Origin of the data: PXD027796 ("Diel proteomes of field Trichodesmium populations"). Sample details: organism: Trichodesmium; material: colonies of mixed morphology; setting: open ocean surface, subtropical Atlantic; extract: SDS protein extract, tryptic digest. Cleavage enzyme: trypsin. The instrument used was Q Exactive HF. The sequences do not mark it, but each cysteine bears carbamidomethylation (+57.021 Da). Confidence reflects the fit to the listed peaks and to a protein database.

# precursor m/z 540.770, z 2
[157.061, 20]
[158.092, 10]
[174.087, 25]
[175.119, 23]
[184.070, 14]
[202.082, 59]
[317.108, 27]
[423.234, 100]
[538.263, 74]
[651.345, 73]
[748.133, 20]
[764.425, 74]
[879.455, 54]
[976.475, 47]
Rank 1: NSDLLDFTR
ID confidence: almost certain, 99%
Mods: none; Elemental formula: C46H73N13O17; Bond coverage: 6 of 8; Termini: one end was not made by the enzyme; Order not fixed by the main ion series: N1-S2, F7-T8
Identified fragments:
158.092 → y(1)-NH3
174.087 → a(2)
175.119 → y(1)
184.070 → b(2)-H2O
202.082 → b(2)
317.108 → b(3)
423.234 → y(3)
538.263 → y(4)
651.345 → y(5)
764.425 → y(6)
879.455 → y(7)